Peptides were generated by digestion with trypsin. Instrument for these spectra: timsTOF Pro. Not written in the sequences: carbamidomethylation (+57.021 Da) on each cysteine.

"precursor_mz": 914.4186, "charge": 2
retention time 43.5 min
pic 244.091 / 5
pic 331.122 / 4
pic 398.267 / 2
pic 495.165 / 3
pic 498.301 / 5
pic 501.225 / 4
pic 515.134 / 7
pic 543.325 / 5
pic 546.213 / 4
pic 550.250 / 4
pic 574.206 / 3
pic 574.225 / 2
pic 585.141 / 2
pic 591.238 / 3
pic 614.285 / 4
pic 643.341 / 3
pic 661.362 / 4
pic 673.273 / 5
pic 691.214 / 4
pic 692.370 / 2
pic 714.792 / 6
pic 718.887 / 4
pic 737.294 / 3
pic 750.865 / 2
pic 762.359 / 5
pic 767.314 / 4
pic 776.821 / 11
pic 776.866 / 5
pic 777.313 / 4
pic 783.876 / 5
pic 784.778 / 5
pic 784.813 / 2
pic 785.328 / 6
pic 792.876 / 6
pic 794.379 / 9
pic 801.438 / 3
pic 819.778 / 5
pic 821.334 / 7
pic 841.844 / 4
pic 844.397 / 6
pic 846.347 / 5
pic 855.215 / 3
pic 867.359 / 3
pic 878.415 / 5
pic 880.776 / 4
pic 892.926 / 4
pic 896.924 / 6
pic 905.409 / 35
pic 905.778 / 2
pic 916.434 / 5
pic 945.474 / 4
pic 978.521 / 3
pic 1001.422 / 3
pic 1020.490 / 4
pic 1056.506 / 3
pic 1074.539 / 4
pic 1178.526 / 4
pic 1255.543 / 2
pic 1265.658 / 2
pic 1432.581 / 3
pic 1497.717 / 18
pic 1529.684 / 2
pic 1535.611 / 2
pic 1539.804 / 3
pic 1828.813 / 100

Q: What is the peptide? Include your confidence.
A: QDSPYYEHFYTHLK
Confidence in the match: 0.99

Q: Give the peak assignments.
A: {"498.301": "y4", "661.362": "y5", "945.474": "y7", "1074.539": "y8", "1497.717": "y11", "792.876": "y12++", "244.091": "b2", "331.122": "b3", "591.238": "b5", "784.813": "b12++", "643.341": "y5-H2O", "1056.506": "y8-H2O", "783.876": "y12-H2O++", "574.206": "b5-NH3", "905.409": "precursor-H2O++"}